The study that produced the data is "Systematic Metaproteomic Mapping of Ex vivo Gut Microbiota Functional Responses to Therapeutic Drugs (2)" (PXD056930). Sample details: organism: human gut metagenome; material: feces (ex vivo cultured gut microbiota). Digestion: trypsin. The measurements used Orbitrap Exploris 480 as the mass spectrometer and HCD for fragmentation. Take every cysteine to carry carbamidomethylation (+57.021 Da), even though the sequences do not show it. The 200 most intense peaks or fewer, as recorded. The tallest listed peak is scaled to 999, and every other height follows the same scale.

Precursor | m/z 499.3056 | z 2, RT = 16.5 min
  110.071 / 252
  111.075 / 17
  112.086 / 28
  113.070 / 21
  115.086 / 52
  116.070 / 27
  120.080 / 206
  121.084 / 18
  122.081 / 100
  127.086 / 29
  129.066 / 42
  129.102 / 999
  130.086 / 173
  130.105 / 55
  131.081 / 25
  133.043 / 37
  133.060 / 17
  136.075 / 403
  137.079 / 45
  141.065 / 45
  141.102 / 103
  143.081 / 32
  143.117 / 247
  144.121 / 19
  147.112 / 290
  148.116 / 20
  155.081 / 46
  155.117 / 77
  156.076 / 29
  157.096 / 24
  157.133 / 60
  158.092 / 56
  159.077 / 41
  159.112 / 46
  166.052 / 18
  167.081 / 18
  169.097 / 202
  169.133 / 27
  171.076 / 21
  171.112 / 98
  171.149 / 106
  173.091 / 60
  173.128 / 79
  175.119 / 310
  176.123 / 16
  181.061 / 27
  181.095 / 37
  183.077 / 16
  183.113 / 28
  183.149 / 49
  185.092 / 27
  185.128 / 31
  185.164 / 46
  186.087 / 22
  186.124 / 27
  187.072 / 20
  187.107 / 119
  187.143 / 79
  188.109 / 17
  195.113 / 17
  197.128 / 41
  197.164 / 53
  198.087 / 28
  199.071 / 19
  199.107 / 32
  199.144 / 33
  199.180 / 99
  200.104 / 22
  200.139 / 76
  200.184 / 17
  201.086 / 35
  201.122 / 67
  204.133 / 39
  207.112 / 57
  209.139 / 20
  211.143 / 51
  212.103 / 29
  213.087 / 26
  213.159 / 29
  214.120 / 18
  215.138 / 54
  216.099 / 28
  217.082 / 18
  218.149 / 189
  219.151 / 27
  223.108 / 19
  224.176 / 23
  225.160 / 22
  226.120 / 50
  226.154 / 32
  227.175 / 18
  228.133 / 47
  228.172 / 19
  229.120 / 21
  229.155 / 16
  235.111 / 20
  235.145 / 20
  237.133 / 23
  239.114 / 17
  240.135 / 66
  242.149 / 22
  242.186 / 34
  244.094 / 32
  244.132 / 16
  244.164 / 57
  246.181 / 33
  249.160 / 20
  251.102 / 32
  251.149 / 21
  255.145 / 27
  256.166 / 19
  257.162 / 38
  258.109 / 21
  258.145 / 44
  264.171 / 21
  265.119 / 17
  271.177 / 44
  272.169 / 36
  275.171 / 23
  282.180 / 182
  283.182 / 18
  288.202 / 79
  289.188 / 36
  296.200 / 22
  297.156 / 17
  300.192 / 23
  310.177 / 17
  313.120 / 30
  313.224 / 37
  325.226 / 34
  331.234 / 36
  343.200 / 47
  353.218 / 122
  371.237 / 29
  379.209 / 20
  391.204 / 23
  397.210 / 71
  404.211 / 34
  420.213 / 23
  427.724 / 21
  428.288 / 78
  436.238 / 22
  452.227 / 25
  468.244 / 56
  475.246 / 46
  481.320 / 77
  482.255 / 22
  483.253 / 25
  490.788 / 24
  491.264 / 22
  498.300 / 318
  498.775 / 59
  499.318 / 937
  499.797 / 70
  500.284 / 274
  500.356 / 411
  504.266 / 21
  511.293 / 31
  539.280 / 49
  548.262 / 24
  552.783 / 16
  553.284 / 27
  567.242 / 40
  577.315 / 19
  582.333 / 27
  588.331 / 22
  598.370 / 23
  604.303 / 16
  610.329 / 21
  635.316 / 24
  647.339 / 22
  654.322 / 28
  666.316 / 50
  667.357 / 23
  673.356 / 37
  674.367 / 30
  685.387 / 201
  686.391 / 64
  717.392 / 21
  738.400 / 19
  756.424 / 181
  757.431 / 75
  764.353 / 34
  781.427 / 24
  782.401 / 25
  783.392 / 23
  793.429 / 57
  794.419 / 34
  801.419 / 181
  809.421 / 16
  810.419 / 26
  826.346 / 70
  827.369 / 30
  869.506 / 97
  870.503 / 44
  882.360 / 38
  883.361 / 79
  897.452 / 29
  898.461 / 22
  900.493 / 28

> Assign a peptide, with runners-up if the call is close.
KLAPLADAAK
Estimated probability: 0.99

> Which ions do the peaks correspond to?
129.102 = y(1)-H2O | 130.086 = y(1)-NH3 | 130.105 = y(1)-H2O 13C | 147.112 = y(1) | 148.116 = y(1) 13C | 200.139 = y(2)-H2O | 201.122 = y(2)-NH3 | 218.149 = y(2) | 219.151 = y(2) 13C | 224.176 = b(2)-H2O | 225.160 = b(2)-NH3 | 242.186 = b(2) | 271.177 = y(3)-H2O | 289.188 = y(3) | 296.200 = b(3)-NH3 | 313.224 = b(3) | 343.200 = y(7)(2+) | 404.211 = y(4) | 475.246 = y(5) | 490.788 = precursor-NH3(2+) | 588.331 = y(6) | 685.387 = y(7) | 686.391 = y(7) 13C | 756.424 = y(8) | 757.431 = y(8) 13C | 869.506 = y(9) | 870.503 = y(9) 13C

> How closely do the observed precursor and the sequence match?
Calc. m/z 499.3057, error -0.1 ppm.